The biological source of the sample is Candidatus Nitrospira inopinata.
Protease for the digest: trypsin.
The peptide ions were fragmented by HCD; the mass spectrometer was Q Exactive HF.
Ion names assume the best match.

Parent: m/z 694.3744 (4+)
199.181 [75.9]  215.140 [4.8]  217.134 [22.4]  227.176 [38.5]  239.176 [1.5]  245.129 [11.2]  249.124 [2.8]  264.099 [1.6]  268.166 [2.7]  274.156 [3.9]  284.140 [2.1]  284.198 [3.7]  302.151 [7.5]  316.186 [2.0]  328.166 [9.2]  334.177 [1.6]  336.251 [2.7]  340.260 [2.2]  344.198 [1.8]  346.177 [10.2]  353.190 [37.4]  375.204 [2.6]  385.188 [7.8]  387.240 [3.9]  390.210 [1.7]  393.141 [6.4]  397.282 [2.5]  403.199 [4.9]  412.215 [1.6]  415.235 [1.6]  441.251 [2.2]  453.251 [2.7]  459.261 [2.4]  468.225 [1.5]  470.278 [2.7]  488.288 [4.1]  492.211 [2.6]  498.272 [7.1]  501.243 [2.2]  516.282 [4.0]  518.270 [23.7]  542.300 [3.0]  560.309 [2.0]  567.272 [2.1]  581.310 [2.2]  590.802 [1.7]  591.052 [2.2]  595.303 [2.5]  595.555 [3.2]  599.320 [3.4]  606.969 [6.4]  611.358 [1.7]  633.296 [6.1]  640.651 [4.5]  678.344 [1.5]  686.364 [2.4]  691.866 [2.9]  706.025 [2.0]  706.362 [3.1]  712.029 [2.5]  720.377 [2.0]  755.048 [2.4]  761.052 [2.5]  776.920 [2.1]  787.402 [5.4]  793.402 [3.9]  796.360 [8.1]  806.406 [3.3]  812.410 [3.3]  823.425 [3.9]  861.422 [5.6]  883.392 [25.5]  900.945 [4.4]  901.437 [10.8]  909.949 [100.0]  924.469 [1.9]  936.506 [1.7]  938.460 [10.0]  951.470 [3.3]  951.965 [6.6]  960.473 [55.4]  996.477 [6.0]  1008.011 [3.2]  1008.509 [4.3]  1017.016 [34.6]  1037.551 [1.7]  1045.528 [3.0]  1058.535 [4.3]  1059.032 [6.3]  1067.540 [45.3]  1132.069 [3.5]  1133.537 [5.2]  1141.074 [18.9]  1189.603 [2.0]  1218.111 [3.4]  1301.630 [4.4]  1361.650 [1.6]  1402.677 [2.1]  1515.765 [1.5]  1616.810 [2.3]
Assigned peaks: 199.181 a(2) | 215.140 TL internal | 217.134 PF-CO internal | 227.176 b(2) | 245.129 PF internal | 249.124 FT internal | 268.166 LGP internal | 284.198 ILG internal | 302.151 GPF internal | 316.186 TLT internal | 328.166 PFT-H2O internal | 340.260 b(3) | 346.177 PFT internal | 390.210 y(3) | 397.282 b(4) | 403.199 GPFT internal | 415.235 LGPF internal | 459.261 PFTL internal | 501.243 y(4)-NH3 | 518.270 y(4) | 560.309 PFTLT internal | 567.272 y(9) 2+ | 606.969 y(15) 3+ | 633.296 y(5) | 640.651 y(16) 3+ | 678.344 y(17) 3+ | 686.364 PGFRVE internal | 712.029 y(18) 3+ | 761.052 y(19) 3+ | 793.402 y(20) 3+ | 796.360 y(6) | 812.410 y(21) 3+ | 861.422 y(14) 2+ | 883.392 y(7) | 900.945 y(15)-H2O 2+ | 901.437 y(15)-NH3 2+ | 909.949 y(15) 2+ | 951.470 y(16)-H2O 2+ | 951.965 y(16)-NH3 2+ | 960.473 y(16) 2+ | 996.477 y(8) | 1008.011 y(17)-H2O 2+ | 1008.509 y(17)-NH3 2+ | 1017.016 y(17) 2+ | 1058.535 y(18)-H2O 2+ | 1059.032 y(18)-NH3 2+ | 1067.540 y(18) 2+ | 1132.069 y(19)-H2O 2+ | 1133.537 y(9) | 1141.074 y(19) 2+ | 1189.603 y(20) 2+ | 1218.111 y(21) 2+ | 1361.650 y(11)
Top hit: LILGPFTLTPGFRVEHISYDQTNR (confidence 99%)
Modified residues: none
Formula: C127H196N34O36
Precursor error: +4.8 ppm
Intensity explained: 78%
Bonds covered: 17 of 23
Species: Candidatus Nitrospira